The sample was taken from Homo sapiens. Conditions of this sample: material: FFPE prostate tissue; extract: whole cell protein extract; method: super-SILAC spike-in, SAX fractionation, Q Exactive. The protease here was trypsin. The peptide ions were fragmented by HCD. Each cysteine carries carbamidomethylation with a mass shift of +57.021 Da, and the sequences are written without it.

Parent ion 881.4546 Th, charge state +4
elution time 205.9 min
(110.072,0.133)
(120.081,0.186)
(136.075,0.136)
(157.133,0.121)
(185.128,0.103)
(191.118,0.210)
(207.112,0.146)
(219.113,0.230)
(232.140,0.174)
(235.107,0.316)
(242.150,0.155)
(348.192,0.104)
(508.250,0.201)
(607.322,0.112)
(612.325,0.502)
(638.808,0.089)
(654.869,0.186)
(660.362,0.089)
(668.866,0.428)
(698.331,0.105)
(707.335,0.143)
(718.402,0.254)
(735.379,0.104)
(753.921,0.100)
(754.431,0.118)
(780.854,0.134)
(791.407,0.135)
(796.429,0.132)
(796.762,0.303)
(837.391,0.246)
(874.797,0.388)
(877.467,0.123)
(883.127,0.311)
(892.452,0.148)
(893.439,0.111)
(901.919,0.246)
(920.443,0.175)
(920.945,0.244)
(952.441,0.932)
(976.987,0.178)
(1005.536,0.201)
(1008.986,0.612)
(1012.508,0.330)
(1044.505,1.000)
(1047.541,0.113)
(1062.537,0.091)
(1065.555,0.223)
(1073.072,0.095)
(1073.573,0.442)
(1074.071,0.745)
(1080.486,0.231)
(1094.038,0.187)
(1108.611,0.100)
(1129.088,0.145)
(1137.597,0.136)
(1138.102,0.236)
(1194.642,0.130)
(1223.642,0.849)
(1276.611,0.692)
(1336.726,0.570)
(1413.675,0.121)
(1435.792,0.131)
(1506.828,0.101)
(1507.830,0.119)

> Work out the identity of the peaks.
110.072 immonium H, 120.081 immonium F, 157.133 internal LA-CO, 185.128 internal LA, 191.118 a2, 219.113 b2, 232.140 y2, 508.250 y4, 607.322 y5, 612.325 b12²⁺, 638.808 y12²⁺, 668.866 b13²⁺, 698.331 y13-H2O²⁺, 707.335 y13²⁺, 718.402 b14²⁺, 735.379 y6, 753.921 b15²⁺, 780.854 y14²⁺, 837.391 y15²⁺, 901.919 y16²⁺, 976.987 y18-CH4SO²⁺, 1008.986 y18²⁺, 1012.508 y19-CH4SO²⁺, 1044.505 y19²⁺, 1080.486 y10, 1094.038 y20²⁺, 1108.611 b11, 1223.642 b12, 1276.611 y12, 1336.726 b13, 1413.675 y13, 1435.792 b14, 1506.828 b15, 1507.830 b15+i

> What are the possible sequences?
AFLTGPHISLADLVAITELM[Oxidation]HPVGAGCQVFEGR
Confidence in the match: confident

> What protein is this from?
Glutathione S-transferase theta-1 (GSTT1, P30711), residues 156 to 188.

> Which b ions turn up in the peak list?
b2, b11, b12, b13, b14 and b15.

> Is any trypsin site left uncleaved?
Zero missed sites.